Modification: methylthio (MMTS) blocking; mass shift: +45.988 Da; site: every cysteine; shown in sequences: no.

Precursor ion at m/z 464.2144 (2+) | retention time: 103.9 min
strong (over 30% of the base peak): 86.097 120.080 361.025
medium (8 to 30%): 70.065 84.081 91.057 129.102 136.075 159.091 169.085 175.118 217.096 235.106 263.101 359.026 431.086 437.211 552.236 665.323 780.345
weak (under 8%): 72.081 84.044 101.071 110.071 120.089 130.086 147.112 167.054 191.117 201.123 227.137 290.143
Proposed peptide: FDIDFDR
Reliability: almost certain
Modifications: none
Elemental formula: C42H58N10O14
Explained intensity: 59%
Bonds covered: 6 of 6
Taxon: Saccharomyces cerevisiae
Order not shown by the fragments: none
Fragment annotation:
imm. L/I 86.097
imm. F 120.080
y1 175.118
a2 235.106
b2 263.101
y2 290.143
y3 437.211
y4 552.236
y5 665.323
y6 780.345

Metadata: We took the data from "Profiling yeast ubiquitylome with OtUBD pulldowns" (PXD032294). Taxon: Saccharomyces cerevisiae. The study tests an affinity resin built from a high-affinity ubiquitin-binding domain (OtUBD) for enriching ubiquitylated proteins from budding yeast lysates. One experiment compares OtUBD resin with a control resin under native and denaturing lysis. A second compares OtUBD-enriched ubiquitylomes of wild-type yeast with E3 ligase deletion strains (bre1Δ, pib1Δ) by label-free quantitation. Digestion enzyme: trypsin. Spectra from Q Exactive.